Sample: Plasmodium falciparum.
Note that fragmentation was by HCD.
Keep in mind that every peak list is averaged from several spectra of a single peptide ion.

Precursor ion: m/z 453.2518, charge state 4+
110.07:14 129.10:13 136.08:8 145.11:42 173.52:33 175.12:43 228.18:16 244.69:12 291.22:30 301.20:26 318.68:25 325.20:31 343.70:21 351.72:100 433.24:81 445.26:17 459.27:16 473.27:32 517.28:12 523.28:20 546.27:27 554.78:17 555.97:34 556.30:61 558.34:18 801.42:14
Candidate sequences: {"(itraq4)-VK(itraq4)ADQDSEAMK(itraq4)R": "good, 90%"}
Molecular formula: C67[13C]9H132N21[15N]3O24S; Theoretical neutral mass: 1808.9780 Da; Residues the ladder does not order: V1-D4, Q5-D6, S7-E8, A9-K11
Peak labels: 175.12 y(1), 325.20 y(4)++, 433.24 y(6)++, 554.78 y(8)++, 351.72 b(4)++, 473.27 b(6)++, 546.27 y(8)-NH3++, 459.27 int K(itraq4)AD, 145.11 cleaved tag